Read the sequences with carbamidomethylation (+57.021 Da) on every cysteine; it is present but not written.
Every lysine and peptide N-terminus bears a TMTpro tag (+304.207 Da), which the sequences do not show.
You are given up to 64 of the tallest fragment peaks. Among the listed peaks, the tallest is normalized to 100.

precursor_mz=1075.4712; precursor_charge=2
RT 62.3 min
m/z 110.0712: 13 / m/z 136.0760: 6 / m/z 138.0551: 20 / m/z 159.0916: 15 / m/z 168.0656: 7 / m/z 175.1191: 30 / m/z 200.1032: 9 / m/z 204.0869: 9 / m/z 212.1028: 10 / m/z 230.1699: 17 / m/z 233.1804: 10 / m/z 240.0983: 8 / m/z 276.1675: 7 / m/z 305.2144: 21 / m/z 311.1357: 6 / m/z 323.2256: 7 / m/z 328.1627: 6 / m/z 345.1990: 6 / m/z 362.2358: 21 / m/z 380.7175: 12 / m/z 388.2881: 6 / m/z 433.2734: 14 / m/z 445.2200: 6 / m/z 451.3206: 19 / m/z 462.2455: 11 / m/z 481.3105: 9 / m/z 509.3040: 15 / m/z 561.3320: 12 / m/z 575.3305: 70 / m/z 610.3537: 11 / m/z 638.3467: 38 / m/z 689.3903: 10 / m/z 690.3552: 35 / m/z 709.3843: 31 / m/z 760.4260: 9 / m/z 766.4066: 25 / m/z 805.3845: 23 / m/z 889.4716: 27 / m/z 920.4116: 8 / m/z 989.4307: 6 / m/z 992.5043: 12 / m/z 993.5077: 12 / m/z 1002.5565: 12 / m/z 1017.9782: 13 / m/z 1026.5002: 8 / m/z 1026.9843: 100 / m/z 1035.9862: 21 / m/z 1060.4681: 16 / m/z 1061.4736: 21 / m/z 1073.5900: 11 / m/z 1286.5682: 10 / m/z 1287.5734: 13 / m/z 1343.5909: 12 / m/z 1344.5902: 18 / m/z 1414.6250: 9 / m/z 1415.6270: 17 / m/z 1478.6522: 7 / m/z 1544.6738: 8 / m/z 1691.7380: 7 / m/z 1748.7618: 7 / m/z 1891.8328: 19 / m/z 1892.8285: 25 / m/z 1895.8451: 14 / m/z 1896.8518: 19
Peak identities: W immonium 159.0916, y1 175.1191, y2 276.1675, tag ion 305.2144, b1 362.2358, y3-NH3 445.2200, y3 462.2455, a2 481.3105, b2 509.3040, y4 575.3305, a3 610.3537, b3 638.3467, y5 690.3552, b4 709.3843, b5 766.4066, y6 805.3845, y7 920.4116, y8-H3PO4 989.4307, b7 992.5043, b7 isotope 993.5077, y9-H3PO4 1060.4681, y9-H3PO4 isotope 1061.4736, y11-H3PO4 1286.5682, y11-H3PO4 isotope 1287.5734, y12-H3PO4 1343.5909, y12-H3PO4 isotope 1344.5902, y13-H3PO4 1414.6250
Match: GFEAGPEAS[Phospho]DDDLWTR
Match probability: 99%
Could also be: none found
Elemental formula: C84[13C]7H134N21[15N]2O35P
Mass error: -2.2 ppm
Share of listed intensity explained: 49%
Protein: Trinucleotide repeat-containing gene 18 protein (TNRC18, O15417)
Protein positions: 1981-1996
Species: Homo sapiens
Neutral mass: 2148.928 Da

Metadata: The analysed material came from Homo sapiens. Peptides were produced with trypsin as the protease. Spectra were recorded on Orbitrap Exploris 480 using HCD fragmentation.